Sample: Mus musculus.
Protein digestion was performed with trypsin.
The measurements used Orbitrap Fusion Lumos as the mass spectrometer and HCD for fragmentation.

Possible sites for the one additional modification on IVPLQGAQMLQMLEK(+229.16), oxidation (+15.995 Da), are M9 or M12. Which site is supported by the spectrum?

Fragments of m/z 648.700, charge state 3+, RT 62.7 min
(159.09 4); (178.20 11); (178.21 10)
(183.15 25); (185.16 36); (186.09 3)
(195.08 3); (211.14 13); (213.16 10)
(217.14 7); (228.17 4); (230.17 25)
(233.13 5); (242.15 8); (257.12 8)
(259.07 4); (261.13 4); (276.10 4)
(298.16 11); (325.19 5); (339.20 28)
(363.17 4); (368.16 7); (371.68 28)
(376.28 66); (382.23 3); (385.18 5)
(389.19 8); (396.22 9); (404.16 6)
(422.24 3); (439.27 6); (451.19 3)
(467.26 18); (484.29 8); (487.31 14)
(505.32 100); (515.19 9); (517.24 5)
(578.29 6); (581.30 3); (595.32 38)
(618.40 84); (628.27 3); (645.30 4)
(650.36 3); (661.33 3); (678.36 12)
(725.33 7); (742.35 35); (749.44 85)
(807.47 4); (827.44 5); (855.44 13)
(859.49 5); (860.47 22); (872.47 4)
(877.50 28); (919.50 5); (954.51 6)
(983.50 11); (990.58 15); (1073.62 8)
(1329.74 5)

It is M9, and not M12, that fits y4+ at 749.44, y5+ at 877.50 and y6+ at 990.58. Result: site M9, IVPLQGAQM(+15.99)LQMLEK(+229.16).

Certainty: confident
Fragment assignments:
internal PL-CO: 183.15
a2+: 185.16
internal QG: 186.09
internal PL: 211.14
b2+: 213.16
tag ion: 230.17
internal M(+15.99)L-CO: 233.13
internal LQ: 242.15
internal QGA: 257.12
internal M(+15.99)L: 261.13
internal QM(+15.99): 276.10
internal PLQ: 339.20
y1+: 376.28
internal QGAQ: 385.18
internal QM(+15.99)L: 389.19
internal PLQG: 396.22
internal GAQM(+15.99): 404.16
internal PLQGA: 467.26
y2-H2O+: 487.31
y2+: 505.32
internal QM(+15.99)LQ: 517.24
internal PLQGAQ: 595.32
y3+: 618.40
y4+: 749.44
b8+: 807.47
y5-H2O+: 859.49
y5-NH3+: 860.47
y5+: 877.50
b9+: 954.51
y6+: 990.58
y7-CH4SO+: 1073.62
y10-CH4SO+: 1329.74